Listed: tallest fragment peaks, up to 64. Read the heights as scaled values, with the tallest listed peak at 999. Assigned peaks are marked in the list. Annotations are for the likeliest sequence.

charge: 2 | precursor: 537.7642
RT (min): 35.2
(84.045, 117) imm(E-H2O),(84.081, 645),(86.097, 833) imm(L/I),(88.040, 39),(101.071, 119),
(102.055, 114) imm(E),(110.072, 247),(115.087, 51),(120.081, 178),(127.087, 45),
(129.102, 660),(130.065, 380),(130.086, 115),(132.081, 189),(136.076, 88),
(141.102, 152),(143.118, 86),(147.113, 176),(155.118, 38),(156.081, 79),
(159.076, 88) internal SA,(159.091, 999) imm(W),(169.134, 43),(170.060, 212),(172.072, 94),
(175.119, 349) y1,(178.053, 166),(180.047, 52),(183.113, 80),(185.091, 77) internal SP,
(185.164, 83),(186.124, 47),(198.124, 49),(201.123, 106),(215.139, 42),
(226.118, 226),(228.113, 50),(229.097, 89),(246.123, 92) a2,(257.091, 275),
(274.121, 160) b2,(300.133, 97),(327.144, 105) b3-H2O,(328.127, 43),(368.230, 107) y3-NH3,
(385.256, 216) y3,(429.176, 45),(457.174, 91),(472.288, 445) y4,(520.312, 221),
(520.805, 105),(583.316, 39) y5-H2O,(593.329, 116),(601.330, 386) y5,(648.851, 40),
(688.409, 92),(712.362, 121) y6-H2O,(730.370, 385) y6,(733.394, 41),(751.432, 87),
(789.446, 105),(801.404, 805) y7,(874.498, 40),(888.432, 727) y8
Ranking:
1. WSAEESPLR (secure)
Modifications: none | Calculated mass: 1073.5142 Da | Share of listed intensity explained: 51% | Backbone bonds with an ion: 7 of 8 | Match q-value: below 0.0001 | Source protein: Glycine dehydrogenase (decarboxylating) (gcvP, A0A9R0NTK0) | Protein positions: 859-867 | Neutral mass: 1073.514 Da

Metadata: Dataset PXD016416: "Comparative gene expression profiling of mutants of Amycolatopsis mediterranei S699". Taxon: Amycolatopsis mediterranei S699. Proteins were subjected to digestion with trypsin. Measured on Q Exactive.